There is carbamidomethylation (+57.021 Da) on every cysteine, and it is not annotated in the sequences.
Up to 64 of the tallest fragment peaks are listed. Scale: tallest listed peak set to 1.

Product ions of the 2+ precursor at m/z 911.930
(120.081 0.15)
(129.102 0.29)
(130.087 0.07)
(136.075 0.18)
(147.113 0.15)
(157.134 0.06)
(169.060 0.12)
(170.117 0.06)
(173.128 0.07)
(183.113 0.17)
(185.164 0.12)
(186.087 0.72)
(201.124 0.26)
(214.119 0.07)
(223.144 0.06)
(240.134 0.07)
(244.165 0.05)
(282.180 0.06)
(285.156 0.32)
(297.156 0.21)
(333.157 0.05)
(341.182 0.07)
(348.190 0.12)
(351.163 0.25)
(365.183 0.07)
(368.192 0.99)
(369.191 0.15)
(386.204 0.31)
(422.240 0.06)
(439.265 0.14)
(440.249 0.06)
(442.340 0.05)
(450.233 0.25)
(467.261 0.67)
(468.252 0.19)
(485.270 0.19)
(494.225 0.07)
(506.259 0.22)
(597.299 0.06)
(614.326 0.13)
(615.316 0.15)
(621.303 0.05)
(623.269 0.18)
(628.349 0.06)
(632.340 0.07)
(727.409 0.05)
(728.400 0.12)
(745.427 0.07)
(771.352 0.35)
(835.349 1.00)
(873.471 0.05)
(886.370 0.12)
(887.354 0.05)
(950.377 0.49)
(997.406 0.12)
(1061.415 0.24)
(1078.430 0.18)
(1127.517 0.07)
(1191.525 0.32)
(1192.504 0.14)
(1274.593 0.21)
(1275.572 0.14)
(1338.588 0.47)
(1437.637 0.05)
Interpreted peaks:
147.113  y1+ +K
365.183  y3+ +M[Oxidation]A
494.225  y4+ +E
623.269  y5+ +E
835.349  y7+ +PD
950.377  y8+ +D
1078.430  y9+ +Q
1191.525  y10+ +L
1338.588  y11+ +F
186.087  b2+ +AN
285.156  b3+ +V
386.204  b4+ +T
485.270  b5+ +V
632.340  b6+ +F
745.427  b7+ +L
129.102  y1-H2O+
130.087  y1-NH3+
201.124  y2-NH3+
771.352  y7-CH4SO+
1061.415  y9-NH3+
1127.517  y10-CH4SO+
1274.593  y11-CH4SO+
169.060  b2-NH3+
368.192  b4-H2O+
467.261  b5-H2O+
614.326  b6-H2O+
615.316  b6-NH3+
727.409  b7-H2O+
728.400  b7-NH3+
214.119  int(NV)
348.190  int(TVF)
120.081  F immonium
Peptide candidates:
- ANVTVFLQDPDEEM[Oxidation]AK (confident)
Bonds covered: 12 of 15; Protein's organism: Homo sapiens; Order not shown by the fragments: A1-N2, P10-D11, M14-A15

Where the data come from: Source species: Homo sapiens. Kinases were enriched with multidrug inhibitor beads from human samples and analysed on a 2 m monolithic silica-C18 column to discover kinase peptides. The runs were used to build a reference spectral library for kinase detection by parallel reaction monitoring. Experimental condition: extract: multidrug inhibitor bead kinase enrichment; method: 2 m monolithic silica-C18 column, Q Exactive. Proteins were cut into peptides with trypsin. Which fragmentation method? HCD.